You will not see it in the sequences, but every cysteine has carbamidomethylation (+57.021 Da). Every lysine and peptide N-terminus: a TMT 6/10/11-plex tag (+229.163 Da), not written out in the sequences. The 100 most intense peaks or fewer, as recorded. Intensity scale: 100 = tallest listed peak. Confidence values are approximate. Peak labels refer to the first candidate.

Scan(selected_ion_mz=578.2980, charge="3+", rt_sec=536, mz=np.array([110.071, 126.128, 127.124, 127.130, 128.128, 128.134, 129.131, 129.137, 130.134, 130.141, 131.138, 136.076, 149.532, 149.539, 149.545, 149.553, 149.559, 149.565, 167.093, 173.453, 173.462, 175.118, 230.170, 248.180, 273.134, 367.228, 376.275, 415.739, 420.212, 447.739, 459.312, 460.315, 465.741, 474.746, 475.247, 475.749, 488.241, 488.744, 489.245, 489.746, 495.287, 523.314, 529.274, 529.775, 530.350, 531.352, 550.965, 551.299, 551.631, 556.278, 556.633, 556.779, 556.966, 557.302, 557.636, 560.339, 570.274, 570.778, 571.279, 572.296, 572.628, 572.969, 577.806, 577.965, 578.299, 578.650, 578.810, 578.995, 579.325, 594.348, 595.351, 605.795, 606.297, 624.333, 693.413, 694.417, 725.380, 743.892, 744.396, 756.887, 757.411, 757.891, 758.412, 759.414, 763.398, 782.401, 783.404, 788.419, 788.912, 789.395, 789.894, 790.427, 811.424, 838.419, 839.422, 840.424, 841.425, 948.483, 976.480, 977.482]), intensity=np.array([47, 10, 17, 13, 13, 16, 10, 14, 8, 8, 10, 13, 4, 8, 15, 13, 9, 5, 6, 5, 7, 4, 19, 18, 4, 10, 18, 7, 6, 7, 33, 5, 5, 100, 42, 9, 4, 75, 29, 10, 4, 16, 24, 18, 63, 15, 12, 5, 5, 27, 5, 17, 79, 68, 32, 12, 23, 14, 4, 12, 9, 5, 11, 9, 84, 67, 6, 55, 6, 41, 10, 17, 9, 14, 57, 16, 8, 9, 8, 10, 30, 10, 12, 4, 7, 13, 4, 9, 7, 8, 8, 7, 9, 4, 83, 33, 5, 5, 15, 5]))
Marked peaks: [(376.275, "y1 +K"), (523.314, "y2 +M[Oxidation]"), (594.348, "y3 +A"), (757.411, "y4 +Y"), (447.739, "y5^2 +H"), (367.228, "b1 +H"), (495.287, "b2 +Q"), (624.333, "b3 +E"), (725.380, "b4 +T"), (782.401, "b5 +G"), (839.422, "b6 +G"), (420.212, "b6^2"), (976.480, "b7 +H"), (488.744, "b7^2"), (570.274, "b8^2 +Y"), (605.795, "b9^2 +A"), (459.312, "y2-CH4SO"), (530.350, "y3-CH4SO"), (693.413, "y4-CH4SO"), (415.739, "y5-CH4SO^2"), (811.424, "a6"), (948.483, "a7"), (556.966, "p-CH4SO^3"), (572.296, "p-H2O^3"), (578.299, "p^3"), (110.071, "immonium H"), (136.076, "immonium Y"), (230.170, "cleaved tag"), (126.128, "reporter"), (127.124, "reporter"), (127.130, "reporter"), (128.128, "reporter"), (128.134, "reporter"), (129.131, "reporter"), (129.137, "reporter"), (130.134, "reporter"), (130.141, "reporter"), (131.138, "reporter"), (460.315, "y2-CH4SO iso1"), (489.245, "b7^2 iso1"), (489.746, "b7^2 iso2"), (531.352, "y3-CH4SO iso1"), (557.302, "p-CH4SO^3 iso1"), (557.636, "p-CH4SO^3 iso2"), (570.778, "b8^2 iso1"), (571.279, "b8^2 iso2"), (572.628, "p-H2O^3 iso1"), (595.351, "y3 iso1"), (606.297, "b9^2 iso1"), (694.417, "y4-CH4SO iso1"), (758.412, "y4 iso1"), (759.414, "y4 iso2"), (783.404, "b5 iso1"), (840.424, "b6 iso1"), (841.425, "b6 iso2"), (977.482, "b7 iso1")]
Matches: {"HQETGGHYAM[Oxidation]K": "near certain"}
Mods: oxidation on M10 | Formula: C69[13C]8H119N19[15N]2O22S | Theoretical neutral mass: 1731.8768 Da | Precursor mass error: -2.7 ppm | Explained intensity: 66% | Backbone bonds with an ion: 10 of 10 | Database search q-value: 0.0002 | Protein's organism: Homo sapiens

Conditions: The sample under study is from Homo sapiens. Digest: trypsin. Instrument used: Orbitrap Fusion. Fragmentation used: HCD.